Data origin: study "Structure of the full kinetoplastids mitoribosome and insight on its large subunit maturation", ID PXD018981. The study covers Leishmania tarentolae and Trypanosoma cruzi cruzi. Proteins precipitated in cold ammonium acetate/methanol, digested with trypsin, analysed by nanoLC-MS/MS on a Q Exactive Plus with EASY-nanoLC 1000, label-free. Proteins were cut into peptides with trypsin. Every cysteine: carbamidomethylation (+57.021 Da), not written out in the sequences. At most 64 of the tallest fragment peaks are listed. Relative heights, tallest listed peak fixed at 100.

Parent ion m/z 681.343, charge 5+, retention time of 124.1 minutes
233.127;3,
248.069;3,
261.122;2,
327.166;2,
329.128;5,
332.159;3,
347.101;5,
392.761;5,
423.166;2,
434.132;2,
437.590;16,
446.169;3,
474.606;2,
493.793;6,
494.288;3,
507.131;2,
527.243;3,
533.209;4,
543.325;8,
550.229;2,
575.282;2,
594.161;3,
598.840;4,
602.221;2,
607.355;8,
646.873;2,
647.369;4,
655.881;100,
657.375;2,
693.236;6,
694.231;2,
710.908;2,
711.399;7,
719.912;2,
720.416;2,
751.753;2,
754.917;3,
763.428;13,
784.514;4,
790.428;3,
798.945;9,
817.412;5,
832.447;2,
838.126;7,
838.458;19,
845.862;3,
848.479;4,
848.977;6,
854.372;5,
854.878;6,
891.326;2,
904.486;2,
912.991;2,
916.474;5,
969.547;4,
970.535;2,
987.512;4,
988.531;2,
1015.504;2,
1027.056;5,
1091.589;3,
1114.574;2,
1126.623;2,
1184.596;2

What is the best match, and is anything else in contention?
VSCADCPTPYAKDLEVASQPQVSDVLAVARR (99%)

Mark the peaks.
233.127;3 [internal-PY-CO],
248.069;3 [internal-SC],
261.122;2 [internal-PY],
327.166;2 [?],
329.128;5 [b3-H2O],
332.159;3 [internal-PYA],
347.101;5 [internal-CAD],
392.761;5 [y7(2+)],
423.166;2 [?],
434.132;2 [internal-SCAD],
437.590;16 [y12(3+)],
446.169;3 [?],
474.606;2 [?],
493.793;6 [y9(2+)],
494.288;3 [?],
507.131;2 [internal-CADC],
527.243;3 [internal-PQVSD],
533.209;4 [?],
543.325;8 [y10(2+)],
550.229;2 [?],
575.282;2 [internal-PYAKD],
594.161;3 [?],
598.840;4 [y11-NH3(2+)],
602.221;2 [?],
607.355;8 [y11(2+)],
646.873;2 [y12-H2O(2+)],
647.369;4 [y12-NH3(2+)],
655.881;100 [y12(2+)],
657.375;2 [?],
693.236;6 [b6],
694.231;2 [?],
710.908;2 [y13-H2O(2+)],
711.399;7 [y13-NH3(2+)],
719.912;2 [y13(2+)],
720.416;2 [y13(2+) isotope],
751.753;2 [?],
754.917;3 [y14-NH3(2+)],
763.428;13 [y14(2+)],
784.514;4 [y7],
790.428;3 [y15-NH3(2+)],
798.945;9 [y15(2+)],
817.412;5 [?],
832.447;2 [?],
838.126;7 [y23(3+)],
838.458;19 [y23(3+) isotope],
845.862;3 [b15-NH3(2+)],
848.479;4 [y16(2+)],
848.977;6 [y16(2+) isotope],
854.372;5 [b15(2+)],
854.878;6 [b15(2+) isotope],
891.326;2 [b8],
904.486;2 [y17-NH3(2+)],
912.991;2 [?],
916.474;5 [?],
969.547;4 [y18(2+)],
970.535;2 [?],
987.512;4 [?],
988.531;2 [?],
1015.504;2 [?],
1027.056;5 [y19(2+)],
1091.589;3 [?],
1114.574;2 [?],
1126.623;2 [y21(2+)],
1184.596;2 [?]

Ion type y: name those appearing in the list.
y7, y9, y10, y11, y12, y13, y14, y15, y16, y18, y19, y21 and y23.

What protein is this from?
Pyruvate dehydrogenase E1 component subunit beta (C3747_20g79, A0A2V2XA32, Trypanosoma cruzi), residues 314 to 344.

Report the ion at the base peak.
Peak m/z 655.881 -> y12(2+): the last 12 residues (PQVSDVLAVARR), charge 2+.